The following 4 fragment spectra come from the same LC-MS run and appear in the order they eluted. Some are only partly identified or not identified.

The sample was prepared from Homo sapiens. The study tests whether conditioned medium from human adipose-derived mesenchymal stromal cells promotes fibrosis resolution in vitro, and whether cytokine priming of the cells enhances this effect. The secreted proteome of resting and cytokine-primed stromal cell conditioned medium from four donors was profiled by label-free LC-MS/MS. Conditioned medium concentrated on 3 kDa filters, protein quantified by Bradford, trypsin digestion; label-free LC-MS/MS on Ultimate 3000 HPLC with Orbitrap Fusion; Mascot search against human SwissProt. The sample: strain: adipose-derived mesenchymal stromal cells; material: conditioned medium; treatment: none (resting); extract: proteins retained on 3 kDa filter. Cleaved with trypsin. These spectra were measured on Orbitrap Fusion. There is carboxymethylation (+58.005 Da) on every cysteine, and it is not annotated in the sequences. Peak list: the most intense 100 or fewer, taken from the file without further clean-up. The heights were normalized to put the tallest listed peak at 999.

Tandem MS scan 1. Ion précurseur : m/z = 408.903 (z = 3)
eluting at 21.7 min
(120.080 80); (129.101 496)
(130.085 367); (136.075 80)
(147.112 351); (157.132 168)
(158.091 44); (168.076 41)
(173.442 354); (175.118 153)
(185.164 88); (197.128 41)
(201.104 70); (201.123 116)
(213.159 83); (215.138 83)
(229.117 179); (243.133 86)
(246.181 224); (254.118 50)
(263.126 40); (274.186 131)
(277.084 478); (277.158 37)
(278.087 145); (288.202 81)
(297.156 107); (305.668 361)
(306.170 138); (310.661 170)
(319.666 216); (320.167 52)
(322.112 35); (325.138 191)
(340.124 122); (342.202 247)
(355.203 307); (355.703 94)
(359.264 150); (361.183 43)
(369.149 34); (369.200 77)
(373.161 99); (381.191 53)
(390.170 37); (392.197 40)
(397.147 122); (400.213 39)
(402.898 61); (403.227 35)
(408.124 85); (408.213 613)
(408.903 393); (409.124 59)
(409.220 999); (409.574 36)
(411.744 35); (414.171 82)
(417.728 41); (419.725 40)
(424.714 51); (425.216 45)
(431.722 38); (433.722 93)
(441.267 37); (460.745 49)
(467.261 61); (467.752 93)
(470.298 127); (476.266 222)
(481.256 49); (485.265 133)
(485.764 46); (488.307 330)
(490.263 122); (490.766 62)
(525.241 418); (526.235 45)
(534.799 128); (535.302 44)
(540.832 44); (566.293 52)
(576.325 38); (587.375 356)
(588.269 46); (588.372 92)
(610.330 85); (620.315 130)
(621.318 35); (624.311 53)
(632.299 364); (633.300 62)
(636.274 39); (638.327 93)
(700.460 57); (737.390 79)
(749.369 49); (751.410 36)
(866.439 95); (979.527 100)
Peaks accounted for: none made
Ranked matches: unknown

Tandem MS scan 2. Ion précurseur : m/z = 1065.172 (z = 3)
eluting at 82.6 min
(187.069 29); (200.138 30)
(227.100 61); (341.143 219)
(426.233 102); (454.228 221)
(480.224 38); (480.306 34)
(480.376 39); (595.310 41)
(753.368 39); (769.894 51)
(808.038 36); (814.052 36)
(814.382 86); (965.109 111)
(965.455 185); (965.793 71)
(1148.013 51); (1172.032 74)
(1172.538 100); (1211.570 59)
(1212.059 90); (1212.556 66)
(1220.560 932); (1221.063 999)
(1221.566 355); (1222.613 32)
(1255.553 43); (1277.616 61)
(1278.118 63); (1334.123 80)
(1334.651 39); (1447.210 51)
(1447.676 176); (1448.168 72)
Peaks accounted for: y10 = 1255.55, y20^2 = 1172.03, y21^2 +P = 1220.56, y23^2 +NL = 1334.12, b2 +DA = 187.07, b7 = 753.37, y2-18 = 200.14, y21-18^2 = 1211.57, b21-18^2 = 1148.01, int PE = 227.10, int PEN = 341.14, int IPEN = 454.23, y20^2+i = 1172.54, y21^2+i = 1221.06, y21^2+2i = 1221.57
Ranked matches:
  DAIPENLPPLTADFAEDKDVCKNYQEAK as its M+1 isotope | 0.90
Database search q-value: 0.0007; Order taken from the database: D1-A2, I3-E5, N6-L7, P9-K18, D19-K28

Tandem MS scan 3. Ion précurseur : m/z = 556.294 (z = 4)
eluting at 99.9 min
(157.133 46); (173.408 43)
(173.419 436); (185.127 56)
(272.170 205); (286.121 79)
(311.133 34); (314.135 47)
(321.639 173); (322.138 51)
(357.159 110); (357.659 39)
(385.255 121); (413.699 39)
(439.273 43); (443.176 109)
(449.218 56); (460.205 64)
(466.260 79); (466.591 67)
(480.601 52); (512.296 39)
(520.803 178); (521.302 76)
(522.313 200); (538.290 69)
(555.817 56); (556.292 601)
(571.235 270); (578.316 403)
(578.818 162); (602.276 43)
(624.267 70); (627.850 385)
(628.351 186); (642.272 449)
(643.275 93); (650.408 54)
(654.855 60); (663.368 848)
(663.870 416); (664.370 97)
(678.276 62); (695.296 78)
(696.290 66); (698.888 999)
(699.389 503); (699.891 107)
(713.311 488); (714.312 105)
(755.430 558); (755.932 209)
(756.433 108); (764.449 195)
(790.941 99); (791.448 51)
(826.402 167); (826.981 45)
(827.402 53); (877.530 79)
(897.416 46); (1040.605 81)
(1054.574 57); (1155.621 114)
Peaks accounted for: y2 +PR = 272.17, y3 +L = 385.26, y4 +H = 522.31, y5 +K = 650.41, y6 +N = 764.45, y7 +I = 877.53, y7^2 = 439.27, y8 +Y = 1040.61, y8^2 = 520.80, y9 +D = 1155.62, y9^2 = 578.32, y10^2 +V = 627.85, y11^2 +A = 663.37, y12^2 +A = 698.89, y12^3 = 466.26, y13^2 +L = 755.43, y14^2 +A = 790.94, b3 +PDT = 314.14, b4 +E = 443.18, b5 +Q = 571.24, b6 +A = 642.27, b7 +A = 713.31, y11-17^2 = 654.86, b6-18 = 624.27, b7-18 = 695.30, precursor^4 = 556.29, int AL-28 = 157.13, int AL = 185.13, y12^3+i = 466.59, y8^2+i = 521.30, y9^2+i = 578.82, y10^2+i = 628.35, b6+i = 643.28, y11^2+i = 663.87, y11^2+2i = 664.37, y12^2+i = 699.39, y12^2+2i = 699.89, b7+i = 714.31, y13^2+i = 755.93, y13^2+2i = 756.43, y14^2+i = 791.45
Ranked matches:
  PDTEQAALAAVDYINKHLPR | 0.99
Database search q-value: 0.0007; Order taken from the database: P1-T3, P19-R20

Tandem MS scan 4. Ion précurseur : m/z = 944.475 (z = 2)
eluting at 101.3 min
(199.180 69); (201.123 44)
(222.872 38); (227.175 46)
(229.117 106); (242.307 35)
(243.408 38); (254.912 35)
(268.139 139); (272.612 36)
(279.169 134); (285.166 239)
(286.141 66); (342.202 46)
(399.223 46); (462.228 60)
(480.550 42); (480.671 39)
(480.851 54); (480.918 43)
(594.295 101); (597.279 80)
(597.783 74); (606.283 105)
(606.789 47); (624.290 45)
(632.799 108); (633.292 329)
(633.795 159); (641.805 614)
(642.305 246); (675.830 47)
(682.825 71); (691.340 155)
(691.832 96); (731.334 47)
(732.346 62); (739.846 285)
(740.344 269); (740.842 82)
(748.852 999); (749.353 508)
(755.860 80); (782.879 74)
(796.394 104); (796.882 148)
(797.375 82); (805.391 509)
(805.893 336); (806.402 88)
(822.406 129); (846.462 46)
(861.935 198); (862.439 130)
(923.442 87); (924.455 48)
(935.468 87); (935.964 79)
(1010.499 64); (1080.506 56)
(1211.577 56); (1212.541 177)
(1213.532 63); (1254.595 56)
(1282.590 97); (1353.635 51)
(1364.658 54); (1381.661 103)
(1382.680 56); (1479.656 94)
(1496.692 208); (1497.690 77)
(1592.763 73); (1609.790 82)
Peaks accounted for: y2 +LF = 279.17, b2 +QR = 285.17, b5 +PPD = 594.30, b7 +LD = 822.41, b8 +T = 923.44, b8^2 = 462.23, b9 +S = 1010.50, b11 +SN = 1211.58, b11^2 = 606.28, b12 +A = 1282.59, b12^2 = 641.81, b13 +V = 1381.66, b13^2 = 691.34, b14 +D = 1496.69, b14^2 = 748.85, b15 +L = 1609.79, b15^2 = 805.39, b16^2 +L = 861.94, b2-17 = 268.14, b10-17 = 1080.51, b11-18^2 = 597.28, b12-18^2 = 632.80, b12-17^2 = 633.29, b13-17 = 1364.66, b13-17^2 = 682.83, b14-17 = 1479.66, b14-18^2 = 739.85, b15-17 = 1592.76, b15-18^2 = 796.39, b15-17^2 = 796.88, a12 = 1254.60, precursor-18^2 = 935.47, int LL-28 = 199.18, int DL-28 = 201.12, int LL = 227.18, int DL = 229.12, int AVD = 286.14, int DLL = 342.20, int AVDL = 399.22, b11-18^2+i = 597.78, b11^2+i = 606.79, b12-17^2+i = 633.80, b12^2+i = 642.31, b14-18^2+i = 740.34, b14-18^2+2i = 740.84, b14^2+i = 749.35, b15^2+i = 805.89, b16^2+i = 862.44, precursor-18^2+i = 935.96, b14+i = 1497.69
Ranked matches:
  QRPPDLDTSSNAVDLLF | 0.99
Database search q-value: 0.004; Order taken from the database: Q1-R2, P3-D5, L6-D7, S10-N11